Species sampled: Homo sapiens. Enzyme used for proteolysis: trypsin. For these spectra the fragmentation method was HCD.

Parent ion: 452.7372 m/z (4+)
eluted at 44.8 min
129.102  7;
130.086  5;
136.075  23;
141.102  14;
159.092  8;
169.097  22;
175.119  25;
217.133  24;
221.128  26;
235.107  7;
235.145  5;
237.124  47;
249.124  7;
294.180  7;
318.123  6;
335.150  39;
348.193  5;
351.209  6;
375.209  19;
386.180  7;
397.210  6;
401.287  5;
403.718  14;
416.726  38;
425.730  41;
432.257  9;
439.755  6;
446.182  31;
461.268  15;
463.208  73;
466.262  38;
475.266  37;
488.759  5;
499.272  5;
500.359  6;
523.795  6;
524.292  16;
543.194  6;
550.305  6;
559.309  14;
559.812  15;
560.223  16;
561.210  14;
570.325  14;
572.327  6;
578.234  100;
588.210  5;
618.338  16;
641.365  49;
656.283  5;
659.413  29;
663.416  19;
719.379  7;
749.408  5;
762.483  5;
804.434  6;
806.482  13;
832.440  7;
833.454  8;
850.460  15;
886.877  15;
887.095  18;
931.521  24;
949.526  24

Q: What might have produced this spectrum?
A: TFHLLHTVPALDQC(+57.02)R
Reliability: very strong

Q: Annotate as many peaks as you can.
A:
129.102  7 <?>;
130.086  5 <?>;
136.075  23 <?>;
141.102  14 <int PA-CO>;
159.092  8 <?>;
169.097  22 <int PA>;
175.119  25 <y1>;
217.133  24 <?>;
221.128  26 <a2>;
235.107  7 <?>;
235.145  5 <?>;
237.124  47 <?>;
249.124  7 <b2>;
294.180  7 <?>;
318.123  6 <y2-NH3>;
335.150  39 <y2>;
348.193  5 <?>;
351.209  6 <?>;
375.209  19 <b6²⁺>;
386.180  7 <b3>;
397.210  6 <int PALD>;
401.287  5 <?>;
403.718  14 <?>;
416.726  38 <b7-H2O²⁺>;
425.730  41 <b7²⁺>;
432.257  9 <?>;
439.755  6 <?>;
446.182  31 <y3-NH3>;
461.268  15 <?>;
463.208  73 <y3>;
466.262  38 <b8-H2O²⁺>;
475.266  37 <b8²⁺>;
488.759  5 <?>;
499.272  5 <b4>;
500.359  6 <?>;
523.795  6 <b9²⁺>;
524.292  16 <?>;
543.194  6 <?>;
550.305  6 <b10-H2O²⁺>;
559.309  14 <b10²⁺>;
559.812  15 <b10²⁺ 13C>;
560.223  16 <y4-H2O>;
561.210  14 <y4-NH3>;
570.325  14 <?>;
572.327  6 <?>;
578.234  100 <y4>;
588.210  5 <?>;
618.338  16 <?>;
641.365  49 <?>;
656.283  5 <?>;
659.413  29 <?>;
663.416  19 <?>;
719.379  7 <?>;
749.408  5 <b6>;
762.483  5 <?>;
804.434  6 <?>;
806.482  13 <?>;
832.440  7 <b7-H2O>;
833.454  8 <?>;
850.460  15 <b7>;
886.877  15 <?>;
887.095  18 <?>;
931.521  24 <b8-H2O>;
949.526  24 <b8>